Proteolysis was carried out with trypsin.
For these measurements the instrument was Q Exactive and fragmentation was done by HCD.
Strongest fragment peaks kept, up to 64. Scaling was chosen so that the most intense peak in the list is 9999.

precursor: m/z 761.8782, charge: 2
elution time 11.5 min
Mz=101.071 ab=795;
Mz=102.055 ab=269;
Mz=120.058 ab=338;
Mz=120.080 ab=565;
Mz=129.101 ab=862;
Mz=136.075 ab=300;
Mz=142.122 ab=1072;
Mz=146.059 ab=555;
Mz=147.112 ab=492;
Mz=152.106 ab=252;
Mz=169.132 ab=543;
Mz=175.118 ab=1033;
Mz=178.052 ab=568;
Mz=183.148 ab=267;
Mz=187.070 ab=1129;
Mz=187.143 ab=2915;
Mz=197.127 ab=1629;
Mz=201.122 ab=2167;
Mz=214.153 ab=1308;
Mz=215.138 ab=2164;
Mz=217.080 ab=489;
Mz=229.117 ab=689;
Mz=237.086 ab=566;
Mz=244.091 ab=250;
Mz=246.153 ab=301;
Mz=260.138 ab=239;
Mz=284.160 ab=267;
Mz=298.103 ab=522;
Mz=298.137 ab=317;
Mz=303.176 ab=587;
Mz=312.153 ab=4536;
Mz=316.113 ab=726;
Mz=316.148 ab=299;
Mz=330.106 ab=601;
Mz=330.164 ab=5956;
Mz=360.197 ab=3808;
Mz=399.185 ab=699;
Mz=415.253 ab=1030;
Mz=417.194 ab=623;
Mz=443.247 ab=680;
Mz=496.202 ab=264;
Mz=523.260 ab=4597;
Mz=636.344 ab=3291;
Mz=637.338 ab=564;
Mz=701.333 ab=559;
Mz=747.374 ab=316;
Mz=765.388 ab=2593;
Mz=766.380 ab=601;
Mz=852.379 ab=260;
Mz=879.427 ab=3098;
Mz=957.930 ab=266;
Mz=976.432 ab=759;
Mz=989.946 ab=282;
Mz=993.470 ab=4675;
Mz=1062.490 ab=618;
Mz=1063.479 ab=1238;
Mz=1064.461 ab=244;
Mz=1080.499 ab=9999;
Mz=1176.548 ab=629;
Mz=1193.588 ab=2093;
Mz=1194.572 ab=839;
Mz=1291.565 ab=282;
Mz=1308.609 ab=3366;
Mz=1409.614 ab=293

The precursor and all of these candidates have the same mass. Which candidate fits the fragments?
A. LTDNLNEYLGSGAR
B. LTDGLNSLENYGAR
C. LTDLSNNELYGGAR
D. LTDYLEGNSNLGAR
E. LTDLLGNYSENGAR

Answer: C
Matched b and y fragment ions: 7 for A, 8 for B, 15 for C, 8 for D and 9 for E.

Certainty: 99%
Interpreted peaks: 102.055 imm. E; 136.075 imm. Y; 175.118 y1; 187.143 a2; 197.127 b2-H2O; 201.122 int LS; 215.138 b2; 217.080 int TD; 229.117 int DL; 244.091 int NE; 246.153 y2; 298.137 int DLS-H2O; 303.176 y3; 312.153 b3-H2O; 316.148 int DLS; 330.164 b3; 360.197 y4; 415.253 a4; 417.194 int TDLS; 443.247 b4; 523.260 y5; 636.344 y6; 747.374 y7-H2O; 765.388 y7; 879.427 y8; 993.470 y9; 1062.490 y10-H2O; 1063.479 y10-NH3; 1080.499 y10; 1176.548 y11-NH3; 1193.588 y11; 1308.609 y12